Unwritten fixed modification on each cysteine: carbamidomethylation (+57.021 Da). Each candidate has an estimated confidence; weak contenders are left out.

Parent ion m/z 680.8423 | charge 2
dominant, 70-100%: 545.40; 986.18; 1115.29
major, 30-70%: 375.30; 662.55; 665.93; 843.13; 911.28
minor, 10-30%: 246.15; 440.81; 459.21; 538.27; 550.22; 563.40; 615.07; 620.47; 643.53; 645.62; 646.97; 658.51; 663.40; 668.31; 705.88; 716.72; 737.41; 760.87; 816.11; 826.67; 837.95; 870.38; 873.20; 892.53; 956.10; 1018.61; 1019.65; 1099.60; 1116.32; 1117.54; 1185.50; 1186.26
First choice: (ac)-ALEISMEGIEAR
ID confidence: 95%
Other candidates: -
Modified residues: acetylation on the N-terminus | Chemical formula: C57H97N15O21S | Monoisotopic mass: 1359.6704 Da | Error: -0.3 ppm | Bond coverage: 5 of 11 | Observed mass: 1359.670 Da
Fragment annotation: 246.15 y2 | 375.30 y3 | 538.27 b5-H2O | 545.40 y5 | 816.11 b7 | 873.20 b8 | 892.53 y8 | 986.18 b9 | 1115.29 b10 | 1116.32 b10 isotope

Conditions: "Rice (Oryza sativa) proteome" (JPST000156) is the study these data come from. This sample is of Oryza sativa origin. Proteins were proteolysed with trypsin. Spectra from LTQ Orbitrap. Fragment masses are of low resolution, good to about 0.5 m/z.